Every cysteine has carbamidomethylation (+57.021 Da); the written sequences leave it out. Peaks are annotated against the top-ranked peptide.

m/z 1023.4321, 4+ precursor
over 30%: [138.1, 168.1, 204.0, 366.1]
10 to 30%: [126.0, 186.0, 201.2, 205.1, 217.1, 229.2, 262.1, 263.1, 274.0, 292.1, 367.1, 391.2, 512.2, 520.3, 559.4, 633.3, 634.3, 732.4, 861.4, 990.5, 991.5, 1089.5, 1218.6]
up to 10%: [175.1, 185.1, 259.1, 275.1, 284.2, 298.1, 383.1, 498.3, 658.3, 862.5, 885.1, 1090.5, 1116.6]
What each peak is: none
What it could be: no confident match
Neutral mass: 4089.699 Da

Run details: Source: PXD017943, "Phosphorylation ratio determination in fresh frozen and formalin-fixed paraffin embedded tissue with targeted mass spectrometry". Sampled organism(s): Homo sapiens. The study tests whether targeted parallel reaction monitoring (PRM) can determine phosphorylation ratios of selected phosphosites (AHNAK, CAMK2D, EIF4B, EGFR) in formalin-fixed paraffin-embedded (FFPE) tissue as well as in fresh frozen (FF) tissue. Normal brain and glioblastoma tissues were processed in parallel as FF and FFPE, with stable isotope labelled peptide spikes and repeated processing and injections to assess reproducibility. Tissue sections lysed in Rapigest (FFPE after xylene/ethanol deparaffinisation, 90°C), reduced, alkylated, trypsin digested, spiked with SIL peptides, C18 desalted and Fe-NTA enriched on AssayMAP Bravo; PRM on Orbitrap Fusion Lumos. The peptides were measured on Orbitrap Fusion Lumos. Expect fragment mass errors of up to 0.5 m/z.